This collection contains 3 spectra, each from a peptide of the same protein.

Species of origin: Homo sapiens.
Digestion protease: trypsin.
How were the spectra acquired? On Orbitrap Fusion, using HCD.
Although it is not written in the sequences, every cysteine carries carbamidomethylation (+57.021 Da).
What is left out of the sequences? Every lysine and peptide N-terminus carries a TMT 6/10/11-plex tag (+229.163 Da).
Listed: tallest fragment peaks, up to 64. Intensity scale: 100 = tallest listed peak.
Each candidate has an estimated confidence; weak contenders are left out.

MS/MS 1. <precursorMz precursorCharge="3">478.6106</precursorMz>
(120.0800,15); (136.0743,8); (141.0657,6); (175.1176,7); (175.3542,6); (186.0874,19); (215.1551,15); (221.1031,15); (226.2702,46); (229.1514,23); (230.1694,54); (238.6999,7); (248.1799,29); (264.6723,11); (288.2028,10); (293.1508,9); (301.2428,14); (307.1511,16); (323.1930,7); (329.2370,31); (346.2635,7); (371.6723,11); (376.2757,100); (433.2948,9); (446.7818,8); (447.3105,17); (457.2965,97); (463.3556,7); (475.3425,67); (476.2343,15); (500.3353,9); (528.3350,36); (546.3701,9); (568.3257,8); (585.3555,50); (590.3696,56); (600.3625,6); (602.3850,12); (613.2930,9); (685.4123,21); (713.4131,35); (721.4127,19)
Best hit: VQAGQMDVK
Est. probability: 0.99
Peak identities:
(120.0800,15) [?]; (136.0743,8) [?]; (141.0657,6) [?]; (175.1176,7) [?]; (175.3542,6) [?]; (186.0874,19) [int. GQ]; (215.1551,15) [?]; (221.1031,15) [?]; (226.2702,46) [?]; (229.1514,23) [?]; (230.1694,54) [tag ion]; (238.6999,7) [?]; (248.1799,29) [?]; (264.6723,11) [?]; (288.2028,10) [?]; (293.1508,9) [?]; (301.2428,14) [a1]; (307.1511,16) [?]; (323.1930,7) [?]; (329.2370,31) [b1]; (346.2635,7) [?]; (371.6723,11) [?]; (376.2757,100) [y1]; (433.2948,9) [?]; (446.7818,8) [?]; (447.3105,17) [?]; (457.2965,97) [b2]; (463.3556,7) [?]; (475.3425,67) [y2]; (476.2343,15) [?]; (500.3353,9) [a3]; (528.3350,36) [b3]; (546.3701,9) [?]; (568.3257,8) [b4-NH3]; (585.3555,50) [b4]; (590.3696,56) [y3]; (600.3625,6) [?]; (602.3850,12) [?]; (613.2930,9) [?]; (685.4123,21) [?]; (713.4131,35) [b5]; (721.4127,19) [y4]

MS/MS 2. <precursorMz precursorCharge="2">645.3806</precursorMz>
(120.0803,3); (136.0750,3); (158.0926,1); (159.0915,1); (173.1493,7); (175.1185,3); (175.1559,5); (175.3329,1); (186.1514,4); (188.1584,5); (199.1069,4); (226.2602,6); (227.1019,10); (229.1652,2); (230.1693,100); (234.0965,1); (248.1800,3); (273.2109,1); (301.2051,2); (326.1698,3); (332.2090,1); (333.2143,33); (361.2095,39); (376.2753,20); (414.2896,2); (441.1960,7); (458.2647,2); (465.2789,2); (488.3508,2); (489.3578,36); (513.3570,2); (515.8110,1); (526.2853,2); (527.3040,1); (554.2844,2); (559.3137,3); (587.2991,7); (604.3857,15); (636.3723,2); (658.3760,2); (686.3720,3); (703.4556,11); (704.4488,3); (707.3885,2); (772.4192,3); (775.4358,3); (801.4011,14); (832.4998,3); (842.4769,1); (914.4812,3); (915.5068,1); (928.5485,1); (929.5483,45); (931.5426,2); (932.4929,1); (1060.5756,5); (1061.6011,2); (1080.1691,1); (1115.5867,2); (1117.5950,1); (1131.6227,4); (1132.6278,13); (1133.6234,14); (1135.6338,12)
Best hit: MPEVDLK
Est. probability: 0.99
Peak identities:
(120.0803,3) [?]; (136.0750,3) [?]; (158.0926,1) [?]; (159.0915,1) [?]; (173.1493,7) [?]; (175.1185,3) [?]; (175.1559,5) [?]; (175.3329,1) [?]; (186.1514,4) [?]; (188.1584,5) [?]; (199.1069,4) [int. PE-CO]; (226.2602,6) [?]; (227.1019,10) [int. PE]; (229.1652,2) [?]; (230.1693,100) [tag ion]; (234.0965,1) [?]; (248.1800,3) [?]; (273.2109,1) [?]; (301.2051,2) [?]; (326.1698,3) [int. PEV]; (332.2090,1) [?]; (333.2143,33) [a1]; (361.2095,39) [b1]; (376.2753,20) [y1]; (414.2896,2) [?]; (441.1960,7) [int. PEVD]; (458.2647,2) [b2]; (465.2789,2) [y6 2+]; (488.3508,2) [?]; (489.3578,36) [y2]; (513.3570,2) [?]; (515.8110,1) [?]; (526.2853,2) [?]; (527.3040,1) [?]; (554.2844,2) [int. PEVDL]; (559.3137,3) [a3]; (587.2991,7) [b3]; (604.3857,15) [y3]; (636.3723,2) [p-H2O 2+]; (658.3760,2) [a4]; (686.3720,3) [b4]; (703.4556,11) [y4]; (704.4488,3) [?]; (707.3885,2) [?]; (772.4192,3) [?]; (775.4358,3) [?]; (801.4011,14) [b5]; (832.4998,3) [y5]; (842.4769,1) [?]; (914.4812,3) [b6]; (915.5068,1) [?]; (928.5485,1) [?]; (929.5483,45) [y6]; (931.5426,2) [?]; (932.4929,1) [?]; (1060.5756,5) [?]; (1061.6011,2) [?]; (1080.1691,1) [?]; (1115.5867,2) [?]; (1117.5950,1) [?]; (1131.6227,4) [?]; (1132.6278,13) [?]; (1133.6234,14) [?]; (1135.6338,12) [?]

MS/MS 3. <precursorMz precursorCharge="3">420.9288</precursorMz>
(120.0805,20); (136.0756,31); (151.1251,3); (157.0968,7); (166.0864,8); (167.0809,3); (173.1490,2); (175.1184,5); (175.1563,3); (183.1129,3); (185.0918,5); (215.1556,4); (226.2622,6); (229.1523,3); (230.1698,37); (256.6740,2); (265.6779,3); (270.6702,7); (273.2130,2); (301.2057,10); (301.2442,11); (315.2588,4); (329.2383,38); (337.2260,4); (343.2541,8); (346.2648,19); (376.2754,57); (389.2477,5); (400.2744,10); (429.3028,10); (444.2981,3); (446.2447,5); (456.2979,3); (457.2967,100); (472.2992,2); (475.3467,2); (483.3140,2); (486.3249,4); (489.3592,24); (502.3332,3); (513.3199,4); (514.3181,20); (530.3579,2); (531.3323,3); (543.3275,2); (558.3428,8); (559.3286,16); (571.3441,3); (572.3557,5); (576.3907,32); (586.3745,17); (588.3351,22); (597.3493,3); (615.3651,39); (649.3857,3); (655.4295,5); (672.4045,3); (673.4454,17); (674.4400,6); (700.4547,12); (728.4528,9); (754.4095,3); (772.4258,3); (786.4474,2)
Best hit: VQMPSLK
Est. probability: 0.99
Peak identities:
(120.0805,20) [?]; (136.0756,31) [?]; (151.1251,3) [?]; (157.0968,7) [int. PS-CO]; (166.0864,8) [?]; (167.0809,3) [int. PS-H2O]; (173.1490,2) [?]; (175.1184,5) [?]; (175.1563,3) [?]; (183.1129,3) [?]; (185.0918,5) [int. PS]; (215.1556,4) [?]; (226.2622,6) [?]; (229.1523,3) [?]; (230.1698,37) [tag ion]; (256.6740,2) [?]; (265.6779,3) [?]; (270.6702,7) [?]; (273.2130,2) [?]; (301.2057,10) [?]; (301.2442,11) [a1]; (315.2588,4) [?]; (329.2383,38) [b1]; (337.2260,4) [y4 2+]; (343.2541,8) [?]; (346.2648,19) [?]; (376.2754,57) [y1]; (389.2477,5) [?]; (400.2744,10) [?]; (429.3028,10) [a2]; (444.2981,3) [?]; (446.2447,5) [?]; (456.2979,3) [?]; (457.2967,100) [b2]; (472.2992,2) [?]; (475.3467,2) [?]; (483.3140,2) [?]; (486.3249,4) [?]; (489.3592,24) [y2]; (502.3332,3) [?]; (513.3199,4) [?]; (514.3181,20) [?]; (530.3579,2) [?]; (531.3323,3) [?]; (543.3275,2) [?]; (558.3428,8) [?]; (559.3286,16) [?]; (571.3441,3) [?]; (572.3557,5) [?]; (576.3907,32) [y3]; (586.3745,17) [?]; (588.3351,22) [b3]; (597.3493,3) [?]; (615.3651,39) [?]; (649.3857,3) [?]; (655.4295,5) [y4-H2O]; (672.4045,3) [?]; (673.4454,17) [y4]; (674.4400,6) [?]; (700.4547,12) [?]; (728.4528,9) [?]; (754.4095,3) [b5-H2O]; (772.4258,3) [b5]; (786.4474,2) [?]

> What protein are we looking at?
Protein AHNAK2 (AHNAK2, Q8IVF2).